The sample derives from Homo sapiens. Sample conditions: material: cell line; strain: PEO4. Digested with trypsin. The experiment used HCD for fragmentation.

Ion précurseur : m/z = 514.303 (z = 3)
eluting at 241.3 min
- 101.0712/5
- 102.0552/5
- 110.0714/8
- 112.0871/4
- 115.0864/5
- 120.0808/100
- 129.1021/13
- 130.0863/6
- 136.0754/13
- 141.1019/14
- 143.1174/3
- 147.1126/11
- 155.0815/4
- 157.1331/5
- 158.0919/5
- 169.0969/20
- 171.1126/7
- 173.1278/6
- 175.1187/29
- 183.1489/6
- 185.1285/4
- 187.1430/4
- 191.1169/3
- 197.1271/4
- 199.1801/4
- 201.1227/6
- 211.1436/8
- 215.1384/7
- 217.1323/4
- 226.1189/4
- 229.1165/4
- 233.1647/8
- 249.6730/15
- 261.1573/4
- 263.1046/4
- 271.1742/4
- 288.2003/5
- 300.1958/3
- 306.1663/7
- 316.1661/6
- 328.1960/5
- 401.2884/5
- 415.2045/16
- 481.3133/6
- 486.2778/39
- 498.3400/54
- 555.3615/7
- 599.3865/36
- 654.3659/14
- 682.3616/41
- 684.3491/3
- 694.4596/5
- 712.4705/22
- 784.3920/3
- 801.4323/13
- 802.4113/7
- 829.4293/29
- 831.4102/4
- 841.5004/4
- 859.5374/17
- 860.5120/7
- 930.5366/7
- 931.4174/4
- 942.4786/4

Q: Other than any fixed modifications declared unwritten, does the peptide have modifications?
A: Nope.

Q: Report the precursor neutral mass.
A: Multiplying (m/z − 1.00728) by 3 gives a neutral mass of 1539.887 Da.

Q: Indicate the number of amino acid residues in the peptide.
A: A total of 14 residues.

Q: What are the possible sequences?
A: RNSGVPAFLTPLLR, probability 99%

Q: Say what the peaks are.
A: [(112.0871, "imm. R-17"), (120.0808, "imm. F"), (141.1019, "int PA-28"), (158.0919, "y1-17"), (169.0969, "int PA"), (175.1187, "y1"), (183.1489, "int PL-28"), (187.1430, "int LT-28"), (197.1271, "int VP"), (211.1436, "int PL"), (215.1384, "int LT"), (233.1647, "int FL-28"), (249.6730, "y4^2"), (261.1573, "int FL"), (271.1742, "y2-17"), (288.2003, "y2"), (300.1958, "y5^2"), (306.1663, "b6^2"), (316.1661, "int PAF"), (401.2884, "y3"), (415.2045, "b4"), (481.3133, "y4-17"), (498.3400, "y4"), (599.3865, "y5"), (654.3659, "a7"), (682.3616, "b7"), (694.4596, "y6-18"), (712.4705, "y6"), (801.4323, "a8"), (829.4293, "b8"), (859.5374, "y7")]

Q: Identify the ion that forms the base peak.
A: m/z 120.0808 represents imm. F, namely the immonium ion of phenylalanine.